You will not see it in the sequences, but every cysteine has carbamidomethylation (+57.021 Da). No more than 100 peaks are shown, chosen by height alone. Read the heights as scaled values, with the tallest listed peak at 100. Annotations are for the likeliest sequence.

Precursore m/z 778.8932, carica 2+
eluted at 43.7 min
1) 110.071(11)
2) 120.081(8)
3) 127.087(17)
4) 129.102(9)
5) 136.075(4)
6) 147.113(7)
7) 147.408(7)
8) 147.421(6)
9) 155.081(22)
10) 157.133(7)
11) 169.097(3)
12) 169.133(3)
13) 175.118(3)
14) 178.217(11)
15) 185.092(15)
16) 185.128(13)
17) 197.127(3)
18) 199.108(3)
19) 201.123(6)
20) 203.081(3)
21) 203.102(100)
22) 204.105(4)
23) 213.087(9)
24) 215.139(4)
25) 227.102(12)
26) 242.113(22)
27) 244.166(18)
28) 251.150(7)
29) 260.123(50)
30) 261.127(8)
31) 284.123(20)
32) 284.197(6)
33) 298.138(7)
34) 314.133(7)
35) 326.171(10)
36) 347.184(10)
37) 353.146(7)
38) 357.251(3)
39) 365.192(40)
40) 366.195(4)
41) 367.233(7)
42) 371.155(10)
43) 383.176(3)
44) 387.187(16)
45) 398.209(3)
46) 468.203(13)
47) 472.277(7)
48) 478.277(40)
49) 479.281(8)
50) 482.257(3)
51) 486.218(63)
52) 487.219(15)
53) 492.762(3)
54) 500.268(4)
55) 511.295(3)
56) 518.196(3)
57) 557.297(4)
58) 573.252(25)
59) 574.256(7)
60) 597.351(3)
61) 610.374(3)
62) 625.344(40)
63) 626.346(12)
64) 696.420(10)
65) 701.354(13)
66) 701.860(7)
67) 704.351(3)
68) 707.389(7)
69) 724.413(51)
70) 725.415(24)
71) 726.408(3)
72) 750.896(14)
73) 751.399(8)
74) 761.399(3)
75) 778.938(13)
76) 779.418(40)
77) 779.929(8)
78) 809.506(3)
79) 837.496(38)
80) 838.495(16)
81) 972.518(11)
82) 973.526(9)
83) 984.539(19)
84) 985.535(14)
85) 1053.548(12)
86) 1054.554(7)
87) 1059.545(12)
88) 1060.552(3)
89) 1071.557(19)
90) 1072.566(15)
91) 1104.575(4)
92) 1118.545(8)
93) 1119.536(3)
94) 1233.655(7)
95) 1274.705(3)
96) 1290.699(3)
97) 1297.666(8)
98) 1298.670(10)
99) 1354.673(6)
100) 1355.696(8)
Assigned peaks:
203.102,y2
260.123,y3
486.218,y5
573.252,y6
365.192,b3
478.277,b4
625.344,b5
724.413,b6
837.496,b7
984.539,b8
1071.557,b9
1297.666,b11
1354.673,b12
185.092,y2-H2O
242.113,y3-H2O
371.155,y4-H2O
468.203,y5-H2O
347.184,b3-H2O
707.389,b6-NH3
1053.548,b9-H2O
1233.655,b11-CH4SO
597.351,a5
696.420,a6
809.506,a7
127.087,internal GP-CO
155.081,internal GP
199.108,internal PE-CO
227.102,internal PE
251.150,internal LH
261.127,internal IM[Oxidation]
284.123,internal PEG
314.133,internal SPE
511.295,internal LHIF
110.071,Imm-H
120.081,Imm-F
204.105,y2 iso1
366.195,b3 iso1
479.281,b4 iso1
487.219,y5 iso1
574.256,y6 iso1
626.346,b5 iso1
725.415,b6 iso1
726.408,b6 iso2
838.495,b7 iso1
985.535,b8 iso1
1054.554,b9-H2O iso1
1072.566,b9 iso1
1298.670,b11 iso1
1355.696,b12 iso1
Match: NLHIFVIM[Oxidation]SPEGPS
Conf.: 99%
Could also be: none
Mods: oxidation on M8
Calculated mass: 1555.7705 Da
Precursor error: +0.9 ppm
Cleavages seen: 9 of 13
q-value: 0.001
Measured neutral mass: 1555.772 Da
Specificity: one end was not made by the enzyme

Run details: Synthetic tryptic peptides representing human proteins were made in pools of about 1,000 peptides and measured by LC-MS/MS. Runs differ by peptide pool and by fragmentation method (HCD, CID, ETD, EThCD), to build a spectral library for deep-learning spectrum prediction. Sample conditions: run type: standard; material: synthetic tryptic peptide pool. The instrument was Orbitrap Fusion ETD, and the fragmentation method was HCD. The sample consists of synthetic peptides.